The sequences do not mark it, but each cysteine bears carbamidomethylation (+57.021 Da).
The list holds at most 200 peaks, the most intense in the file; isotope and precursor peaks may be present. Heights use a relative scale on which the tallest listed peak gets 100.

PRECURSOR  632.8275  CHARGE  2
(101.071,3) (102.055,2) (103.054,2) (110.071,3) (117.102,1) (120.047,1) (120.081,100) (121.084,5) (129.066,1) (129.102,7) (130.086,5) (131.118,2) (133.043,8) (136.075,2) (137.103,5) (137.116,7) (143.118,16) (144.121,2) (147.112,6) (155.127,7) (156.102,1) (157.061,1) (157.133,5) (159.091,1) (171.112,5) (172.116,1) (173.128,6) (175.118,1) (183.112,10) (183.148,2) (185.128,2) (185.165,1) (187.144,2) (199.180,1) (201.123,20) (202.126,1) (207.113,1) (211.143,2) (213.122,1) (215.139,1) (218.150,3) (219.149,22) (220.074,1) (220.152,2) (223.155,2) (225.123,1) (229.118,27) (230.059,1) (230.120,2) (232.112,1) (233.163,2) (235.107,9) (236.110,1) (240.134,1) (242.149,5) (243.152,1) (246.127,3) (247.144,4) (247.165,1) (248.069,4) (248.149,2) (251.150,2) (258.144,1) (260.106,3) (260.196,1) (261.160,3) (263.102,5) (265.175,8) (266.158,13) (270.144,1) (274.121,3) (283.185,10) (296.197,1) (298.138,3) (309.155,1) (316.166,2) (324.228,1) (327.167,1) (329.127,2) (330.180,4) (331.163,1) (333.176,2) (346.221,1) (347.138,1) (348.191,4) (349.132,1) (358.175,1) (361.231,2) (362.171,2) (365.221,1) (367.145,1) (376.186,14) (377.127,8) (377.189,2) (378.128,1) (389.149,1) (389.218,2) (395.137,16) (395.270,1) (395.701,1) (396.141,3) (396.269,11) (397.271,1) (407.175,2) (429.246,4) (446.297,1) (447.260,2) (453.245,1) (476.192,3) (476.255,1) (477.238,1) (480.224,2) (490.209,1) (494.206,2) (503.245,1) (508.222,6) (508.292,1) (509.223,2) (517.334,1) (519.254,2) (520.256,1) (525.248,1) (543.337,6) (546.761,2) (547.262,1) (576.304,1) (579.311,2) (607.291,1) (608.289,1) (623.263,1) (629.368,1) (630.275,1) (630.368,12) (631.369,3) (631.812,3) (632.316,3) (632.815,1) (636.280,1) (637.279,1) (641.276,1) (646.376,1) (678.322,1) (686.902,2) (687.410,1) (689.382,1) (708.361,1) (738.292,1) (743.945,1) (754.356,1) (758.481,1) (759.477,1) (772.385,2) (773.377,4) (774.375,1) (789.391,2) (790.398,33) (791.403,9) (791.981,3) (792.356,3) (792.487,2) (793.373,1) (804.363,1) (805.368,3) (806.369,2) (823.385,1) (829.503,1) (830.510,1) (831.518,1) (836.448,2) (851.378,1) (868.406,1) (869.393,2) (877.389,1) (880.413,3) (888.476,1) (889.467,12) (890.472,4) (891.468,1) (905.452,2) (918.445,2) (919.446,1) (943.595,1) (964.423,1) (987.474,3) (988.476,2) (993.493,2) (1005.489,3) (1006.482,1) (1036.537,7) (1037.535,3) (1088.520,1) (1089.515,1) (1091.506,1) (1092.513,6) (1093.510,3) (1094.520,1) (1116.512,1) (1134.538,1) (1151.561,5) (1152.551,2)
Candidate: LDFVCSFLQK[Label:13C(6)15N(2)]
Estimated confidence: 0.99
Elemental formula: C52[13C]6H89N11[15N]2O16S; Monoisotopic mass: 1263.6413 Da; Precursor mass error: -0.7 ppm; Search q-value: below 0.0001; Observed mass: 1263.640 Da; Order not shown by the fragments: none
Peak labels: 101.071 imm Q, 120.081 imm F, 121.084 imm F+i, 133.043 imm C(cam), 137.116 y1-H2O, 155.127 y1, 201.123 a2, 202.126 a2+i, 207.113 internal SF-CO, 219.149 internal FV-CO, 220.074 internal CS-CO, 220.152 internal FV-CO+i, 229.118 b2, 230.059 internal CS-H2O, 230.120 b2+i, 232.112 internal VC-CO, 233.163 internal FL-CO, 235.107 internal SF, 236.110 internal SF+i, 242.149 internal LQ, 243.152 internal LQ+i, 247.144 internal FV, 248.069 internal CS, 260.106 internal VC, 261.160 internal FL, 263.102 internal DF, 265.175 y2-H2O, 266.158 y2-NH3, 283.185 y2, 329.127 internal VCS-H2O, 347.138 internal VCS, 348.191 a3, 358.175 b3-H2O, 362.171 internal DFV, 376.186 b3, 377.127 internal CSF-H2O, 377.189 b3+i, 378.128 internal CSF-H2O+i, 389.218 internal FLQ, 395.137 internal CSF, 395.701 y6^2, 396.141 internal CSF+i, 396.269 y3, 397.271 y3+i, 407.175 internal FVC, 494.206 internal FVCS, 508.222 internal CSFL, 509.223 internal CSFL+i, 543.337 y4, 630.368 y5, 631.369 y5+i, 772.385 y6-H2O, 773.377 y6-NH3, 774.375 y6-NH3+i, 790.398 y6, 791.403 y6+i, 851.378 b7-H2O, 889.467 y7, 890.472 y7+i, 891.468 y7+2i, 1036.537 y8, 1037.535 y8+i, 1092.513 b9-H2O, 1093.510 b9-H2O+i, 1094.520 b9-H2O+2i, 1134.538 y9-NH3, 1151.561 y9

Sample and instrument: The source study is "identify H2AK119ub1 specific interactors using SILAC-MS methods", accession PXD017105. The specimen is from Homo sapiens. Experimental condition: strain: HEK293T; material: nuclear extract pull-down; extract: mononucleosome pull-down, in-gel digest; bait: H2AK119ub1 mononucleosome and unmodified H2A mononucleosome mixed. The enzyme used for digestion was trypsin. The instrument was Q Exactive, and the fragmentation method was HCD.